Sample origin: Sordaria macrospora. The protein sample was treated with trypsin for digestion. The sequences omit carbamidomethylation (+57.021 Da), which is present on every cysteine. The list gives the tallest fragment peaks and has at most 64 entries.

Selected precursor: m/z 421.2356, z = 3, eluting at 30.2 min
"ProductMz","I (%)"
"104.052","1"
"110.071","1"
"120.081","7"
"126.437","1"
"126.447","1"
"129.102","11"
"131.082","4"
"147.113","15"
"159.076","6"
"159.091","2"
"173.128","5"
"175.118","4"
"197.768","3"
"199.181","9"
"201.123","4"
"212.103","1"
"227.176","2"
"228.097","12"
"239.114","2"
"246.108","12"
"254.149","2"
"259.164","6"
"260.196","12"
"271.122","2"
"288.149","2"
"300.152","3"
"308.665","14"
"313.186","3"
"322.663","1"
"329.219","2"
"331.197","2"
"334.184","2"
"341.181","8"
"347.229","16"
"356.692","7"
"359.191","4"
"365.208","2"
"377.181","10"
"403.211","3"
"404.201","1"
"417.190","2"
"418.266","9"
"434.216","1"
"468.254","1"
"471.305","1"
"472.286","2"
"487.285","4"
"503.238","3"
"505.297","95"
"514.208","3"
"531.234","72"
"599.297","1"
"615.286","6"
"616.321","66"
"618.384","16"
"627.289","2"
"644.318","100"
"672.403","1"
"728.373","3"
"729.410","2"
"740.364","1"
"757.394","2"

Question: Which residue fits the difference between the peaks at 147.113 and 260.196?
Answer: The gap is 113.083, which matches leucine or isoleucine (L/I), residue mass 113.084.

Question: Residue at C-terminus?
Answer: That is lysine (K).

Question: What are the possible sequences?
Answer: MRENLISASLK
Conf.: almost certain

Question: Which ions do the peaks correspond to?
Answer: 644.318 (b5); 505.297 (y5); 531.234 (b4); 616.321 (a5); 618.384 (y6); 347.229 (y3); 147.113 (y1); 246.108 (int SAS); 260.196 (y2); 228.097 (int SAS-H2O); 129.102 (y1-H2O); 418.266 (y4); 199.181 (int LI-CO); 159.076 (int SA); 131.082 (int SA-CO); 487.285 (y5-H2O); 359.191 (int ISAS); 201.123 (y4-NH3++); 503.238 (a4); 514.208 (b4-NH3); 627.289 (b5-NH3); 227.176 (int LI); 271.122 (b2-NH3); 417.190 (b3); 329.219 (y3-H2O); 288.149 (b2); 104.052 (imm(M)); 322.663 (b5++)

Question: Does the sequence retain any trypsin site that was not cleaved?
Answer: 1 missed, following R2.